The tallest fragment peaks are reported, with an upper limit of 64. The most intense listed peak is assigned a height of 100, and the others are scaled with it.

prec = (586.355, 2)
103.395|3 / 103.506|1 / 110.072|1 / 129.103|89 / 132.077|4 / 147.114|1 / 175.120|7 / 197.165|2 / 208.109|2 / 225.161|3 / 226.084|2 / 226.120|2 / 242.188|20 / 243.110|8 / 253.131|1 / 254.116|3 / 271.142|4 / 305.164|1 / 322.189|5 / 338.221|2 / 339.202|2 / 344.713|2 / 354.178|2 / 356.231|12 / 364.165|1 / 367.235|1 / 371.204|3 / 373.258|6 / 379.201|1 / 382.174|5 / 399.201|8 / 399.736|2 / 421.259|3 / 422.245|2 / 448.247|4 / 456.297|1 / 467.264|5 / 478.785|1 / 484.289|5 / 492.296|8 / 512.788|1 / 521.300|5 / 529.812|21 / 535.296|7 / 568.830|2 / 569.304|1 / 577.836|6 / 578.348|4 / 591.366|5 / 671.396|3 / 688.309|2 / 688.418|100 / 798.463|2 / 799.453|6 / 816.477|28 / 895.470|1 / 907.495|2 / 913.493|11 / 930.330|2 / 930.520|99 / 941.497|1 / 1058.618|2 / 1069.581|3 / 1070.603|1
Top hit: LKNQPVAVFR
Conf.: 0.99
Other possibilities: none in contention
Mods: none
Share of listed intensity explained: 68%
Backbone bonds with an ion: 9 of 9
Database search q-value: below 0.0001
Organism: Acididesulfobacillus acetoxydans
Peak assignments:
* 175.120 = y(1)
* 225.161 = b(2)-17
* 226.120 = int(QP)
* 242.188 = b(2)
* 243.110 = int(NQ)
* 305.164 = y(2)-17
* 322.189 = y(2)
* 338.221 = b(3)-18
* 339.202 = b(3)-17
* 344.713 = y(6)(2+)
* 356.231 = b(3)
* 367.235 = int(PVAV)
* 371.204 = int(KNQ)
* 421.259 = y(3)
* 456.297 = a(4)
* 467.264 = b(4)-17
* 484.289 = b(4)
* 492.296 = y(4)
* 521.300 = y(9)-17(2+)
* 529.812 = y(9)(2+)
* 577.836 = precursor-17(2+)
* 591.366 = y(5)
* 671.396 = y(6)-17
* 688.418 = y(6)
* 799.453 = y(7)-17
* 816.477 = y(7)
* 913.493 = y(8)-17
* 930.520 = y(8)
* 1058.618 = y(9)

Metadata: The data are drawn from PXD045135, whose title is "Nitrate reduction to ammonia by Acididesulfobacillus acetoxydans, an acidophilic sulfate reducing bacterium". The sample was taken from Acididesulfobacillus acetoxydans. The sample: strain: DSM 29876; material: cells; medium: anoxic basal medium with glycerol and yeast extract; time: mid-exponential phase; treatment: sulfate as electron acceptor (20 mM sulfate). Enzymatic digestion was performed using trypsin. MS/MS on Orbitrap Exploris 480, fragmentation by HCD.